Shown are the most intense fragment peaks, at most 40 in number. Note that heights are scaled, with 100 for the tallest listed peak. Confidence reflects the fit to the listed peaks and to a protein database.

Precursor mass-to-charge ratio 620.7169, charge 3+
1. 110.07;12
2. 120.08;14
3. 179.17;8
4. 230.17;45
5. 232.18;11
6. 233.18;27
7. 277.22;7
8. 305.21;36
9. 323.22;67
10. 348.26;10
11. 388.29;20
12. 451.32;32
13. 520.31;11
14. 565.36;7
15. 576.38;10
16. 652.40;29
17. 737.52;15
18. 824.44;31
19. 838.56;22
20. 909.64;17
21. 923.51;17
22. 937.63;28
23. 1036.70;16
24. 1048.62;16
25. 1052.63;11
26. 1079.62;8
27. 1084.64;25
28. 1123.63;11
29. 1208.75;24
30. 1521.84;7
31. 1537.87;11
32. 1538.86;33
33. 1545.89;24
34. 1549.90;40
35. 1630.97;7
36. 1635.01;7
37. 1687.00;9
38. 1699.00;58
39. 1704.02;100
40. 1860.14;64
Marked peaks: 451.32 (y1 +K[TMTpro]) | 565.36 (y2 +N) | 652.40 (y3 +S) | 824.44 (y5 +GD) | 923.51 (y6 +V) | 1123.63 (y8 +TV) | 737.52 (b1 +[TMTpro]-K[TMTpro]) | 838.56 (b2 +T) | 937.63 (b3 +V) | 1036.70 (b4 +V) | 1208.75 (b6 +GD) | 909.64 (a3) | 1860.14 (precursor) | 305.21 (cleaved tag)
Match: [TMTpro]-K[TMTpro]TVVGDSNK[TMTpro]
Confidence: 99%
Competing matches: none
Formula: C63[13C]21H145N15[15N]6O24
Monoisotopic mass: 1859.1298 Da
Mass error: -0.5 ppm
Organism: Python bivittatus
Neutral mass: 1859.129 Da

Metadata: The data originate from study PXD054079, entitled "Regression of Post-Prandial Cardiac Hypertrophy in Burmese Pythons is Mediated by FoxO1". Species of origin: Python bivittatus. Sample details: material: heart ventricle tissue; mixed: pooled feeding timepoints (TMT multiplex). Protein digestion was performed with trypsin. Recorded on Q Exactive HF-X. Processing: isotope clusters collapsed and converted to charge 1; other peaks left as measured.